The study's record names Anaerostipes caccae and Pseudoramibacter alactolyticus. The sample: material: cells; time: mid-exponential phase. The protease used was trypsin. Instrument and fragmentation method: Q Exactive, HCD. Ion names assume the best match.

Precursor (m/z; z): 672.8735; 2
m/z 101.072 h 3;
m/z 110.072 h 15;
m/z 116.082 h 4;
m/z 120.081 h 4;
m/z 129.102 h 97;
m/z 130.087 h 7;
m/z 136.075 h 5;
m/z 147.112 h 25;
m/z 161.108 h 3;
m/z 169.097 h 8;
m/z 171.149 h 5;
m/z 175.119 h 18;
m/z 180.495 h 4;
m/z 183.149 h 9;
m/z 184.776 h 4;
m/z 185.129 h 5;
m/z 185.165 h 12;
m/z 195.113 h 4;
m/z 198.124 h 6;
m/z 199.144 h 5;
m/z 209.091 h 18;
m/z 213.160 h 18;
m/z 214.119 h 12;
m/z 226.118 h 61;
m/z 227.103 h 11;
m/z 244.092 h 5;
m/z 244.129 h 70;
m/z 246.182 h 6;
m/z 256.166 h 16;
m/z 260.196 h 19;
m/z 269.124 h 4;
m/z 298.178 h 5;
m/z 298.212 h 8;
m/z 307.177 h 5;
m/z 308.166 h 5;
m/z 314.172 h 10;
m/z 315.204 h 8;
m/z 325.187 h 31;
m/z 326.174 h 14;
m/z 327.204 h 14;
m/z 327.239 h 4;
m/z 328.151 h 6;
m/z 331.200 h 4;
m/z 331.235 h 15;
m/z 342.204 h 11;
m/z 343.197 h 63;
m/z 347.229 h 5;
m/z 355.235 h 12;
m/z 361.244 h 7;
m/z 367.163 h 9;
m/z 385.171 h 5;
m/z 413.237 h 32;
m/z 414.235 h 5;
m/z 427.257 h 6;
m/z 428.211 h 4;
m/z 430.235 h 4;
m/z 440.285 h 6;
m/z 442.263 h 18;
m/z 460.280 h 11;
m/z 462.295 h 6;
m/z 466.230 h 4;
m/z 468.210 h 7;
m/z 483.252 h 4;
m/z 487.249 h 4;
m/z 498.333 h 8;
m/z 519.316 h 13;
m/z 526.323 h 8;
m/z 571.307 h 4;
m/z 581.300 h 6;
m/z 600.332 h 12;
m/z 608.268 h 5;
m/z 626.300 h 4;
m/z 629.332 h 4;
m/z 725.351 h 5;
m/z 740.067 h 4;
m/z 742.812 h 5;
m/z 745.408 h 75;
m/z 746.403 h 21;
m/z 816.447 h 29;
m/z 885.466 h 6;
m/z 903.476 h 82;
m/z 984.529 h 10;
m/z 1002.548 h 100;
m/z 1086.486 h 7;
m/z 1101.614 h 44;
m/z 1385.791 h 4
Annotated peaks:
mz,ion
147.112,y1+ +K
260.196,y2+ +L
361.244,y3+ +T
462.295,y4+ +T
519.316,y5+ +G
745.408,y7+ +PE
816.447,y8+ +A
903.476,y9+ +S
1002.548,y10+ +V
1101.614,y11+ +V
244.129,b2+ +DK
343.197,b3+ +V
442.263,b4+ +V
600.332,b6+ +SA
129.102,y1-H2O+
130.087,y1-NH3+
885.466,y9-H2O+
984.529,y10-H2O+
226.118,b2-H2O+
227.103,b2-NH3+
325.187,b3-H2O+
326.174,b3-NH3+
315.204,a3+
169.097,internal-AP
171.149,internal-VV-CO
199.144,internal-VV
327.239,internal-KVV
385.171,internal-SAPE
Candidate peptides: {"DKVVSAPEGTTLK": "almost certain, 99%"}
Molecular formula: C58H101N15O21
Precursor error: +2.1 ppm
Bond coverage: 10 of 12
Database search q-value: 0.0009
From protein: Inosine 5-monophosphate dehydrogenase (HMP0721_0243, E6ME10)
Location: 171-183
Precursor neutral mass: 1343.732 Da